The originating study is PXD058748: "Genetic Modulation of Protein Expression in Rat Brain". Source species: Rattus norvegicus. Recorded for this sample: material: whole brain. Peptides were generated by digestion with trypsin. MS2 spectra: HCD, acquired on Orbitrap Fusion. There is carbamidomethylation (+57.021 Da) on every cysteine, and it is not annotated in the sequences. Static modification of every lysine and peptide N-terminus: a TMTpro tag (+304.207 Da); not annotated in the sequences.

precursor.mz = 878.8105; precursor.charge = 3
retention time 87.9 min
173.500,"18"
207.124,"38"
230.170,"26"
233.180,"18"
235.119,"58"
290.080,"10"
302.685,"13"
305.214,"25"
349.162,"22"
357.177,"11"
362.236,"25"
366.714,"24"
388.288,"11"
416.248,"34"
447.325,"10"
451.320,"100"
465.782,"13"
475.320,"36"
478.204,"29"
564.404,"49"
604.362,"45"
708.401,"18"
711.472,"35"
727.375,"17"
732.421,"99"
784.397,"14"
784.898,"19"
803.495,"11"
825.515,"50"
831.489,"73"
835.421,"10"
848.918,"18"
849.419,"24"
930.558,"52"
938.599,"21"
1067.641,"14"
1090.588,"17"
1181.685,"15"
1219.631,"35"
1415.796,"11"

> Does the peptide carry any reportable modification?
No reportable modification.

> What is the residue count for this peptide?
17 amino acid residues.

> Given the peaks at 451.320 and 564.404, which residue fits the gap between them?
A residue mass of 113.084, that of leucine or isoleucine (L/I), matches the observed gap of 113.084.

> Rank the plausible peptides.
GLEQVVCEPHNEINFLK (99%)

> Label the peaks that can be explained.
451.320  y1 +K
564.404  y2 +L
711.472  y3 +F
825.515  y4 +N
938.599  y5 +I
1067.641  y6 +E
1181.685  y7 +N
1415.796  y9 +PH
708.401  y9²⁺
362.236  b1 +G
475.320  b2 +L
604.362  b3 +E
732.421  b4 +Q
831.489  b5 +V
930.558  b6 +V
1090.588  b7 +C
1219.631  b8 +E
727.375  b10²⁺ +PH
784.397  b11²⁺ +N
848.918  b12²⁺ +E
447.325  a2
803.495  a5
207.124  PH-CO internal
235.119  PH internal
290.080  CE internal
349.162  PHN internal
357.177  EQV internal
478.204  EPHN internal
305.214  tag ion
784.898  b11²⁺ M+1
849.419  b12²⁺ M+1

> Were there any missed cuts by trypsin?
Count: 0.

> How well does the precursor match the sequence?
-1.4 ppm, based on a calculated m/z of 878.8117.

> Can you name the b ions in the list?
b1, b2, b3, b4, b5, b6, b7, b8, b10, b11 and b12.